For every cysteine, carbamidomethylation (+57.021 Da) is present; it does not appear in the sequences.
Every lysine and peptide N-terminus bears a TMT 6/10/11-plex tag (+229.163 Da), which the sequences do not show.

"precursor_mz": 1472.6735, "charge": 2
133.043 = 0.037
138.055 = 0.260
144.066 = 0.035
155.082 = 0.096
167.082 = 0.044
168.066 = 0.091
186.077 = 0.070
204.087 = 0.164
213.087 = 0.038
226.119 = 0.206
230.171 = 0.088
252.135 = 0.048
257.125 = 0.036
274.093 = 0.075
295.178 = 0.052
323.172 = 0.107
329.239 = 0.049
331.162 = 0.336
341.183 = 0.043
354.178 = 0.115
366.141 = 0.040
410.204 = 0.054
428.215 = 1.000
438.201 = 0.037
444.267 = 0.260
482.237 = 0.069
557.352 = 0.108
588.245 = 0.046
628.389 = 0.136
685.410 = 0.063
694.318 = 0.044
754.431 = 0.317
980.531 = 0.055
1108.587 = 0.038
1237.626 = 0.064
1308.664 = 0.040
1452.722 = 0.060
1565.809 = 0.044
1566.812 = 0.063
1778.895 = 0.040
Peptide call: VDLAGS(ph)PEQEASGLPDPQQQCPPGAS
Confidence: confident
Chemical formula: C117[13C]4H192N32[15N]O48PS | Theoretical neutral mass: 2943.3160 Da | Precursor mass error: +5.6 ppm | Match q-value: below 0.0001 | Source protein: G-protein-signaling modulator 1 (Gpsm1, Q6IR34) | Location: 648-673 | Protein's organism: Mus musculus | Observed mass: 2943.332 Da
Labelled peaks: 133.04 is Imm-C(cam), 155.08 is internal PG, 213.09 is internal PD, 226.12 is internal PQ, 230.17 is whole tag, 252.14 is internal PPG, 257.13 is internal QQ, 323.17 is internal PPGA, 329.24 is b1, 331.16 is y4, 354.18 is internal PQQ, 410.20 is y5-H2O, 428.22 is y5, 438.20 is internal PDPQ, 444.27 is b2, 482.24 is internal PQQQ, 557.35 is b3, 588.25 is y6, 628.39 is b4, 685.41 is b5, 694.32 is internal PDPQQQ, 754.43 is b6-H3PO4, 980.53 is b8-H3PO4, 1108.59 is b9-H3PO4, 1237.63 is b10-H3PO4, 1308.66 is b11-H3PO4, 1452.72 is b13-H3PO4, 1565.81 is b14-H3PO4, 1566.81 is b14-H3PO4 iso1

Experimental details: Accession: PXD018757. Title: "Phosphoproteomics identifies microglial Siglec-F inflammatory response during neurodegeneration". The sample is from Mus musculus. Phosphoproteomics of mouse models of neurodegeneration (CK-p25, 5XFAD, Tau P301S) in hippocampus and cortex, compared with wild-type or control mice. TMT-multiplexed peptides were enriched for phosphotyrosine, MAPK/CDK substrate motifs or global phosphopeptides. Experimental condition: method: TMT labelled, phosphopeptide enrichment, LC-MS/MS. Proteins were proteolysed with trypsin. Peptides were fragmented with HCD.